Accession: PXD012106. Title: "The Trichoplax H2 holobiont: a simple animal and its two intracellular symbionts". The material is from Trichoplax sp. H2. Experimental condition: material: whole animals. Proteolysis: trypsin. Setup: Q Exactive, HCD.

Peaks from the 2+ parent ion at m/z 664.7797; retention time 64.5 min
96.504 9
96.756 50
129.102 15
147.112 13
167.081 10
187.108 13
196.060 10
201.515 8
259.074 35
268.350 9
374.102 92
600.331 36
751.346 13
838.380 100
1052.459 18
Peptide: EM(+15.99)DVSSDSSVEK (90%)
Mods: oxidation on M2
Mass error: -0.1 ppm
Bond coverage: 4 of 11
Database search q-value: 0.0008
Observed mass: 1327.545 Da
Marked peaks:
96.504 9 ?
96.756 50 ?
129.102 15 y1-H2O
147.112 13 y1
167.081 10 ?
187.108 13 int. VS
196.060 10 ?
201.515 8 ?
259.074 35 b2-H2O
268.350 9 ?
374.102 92 b3-H2O
600.331 36 ?
751.346 13 y7
838.380 100 y8
1052.459 18 y10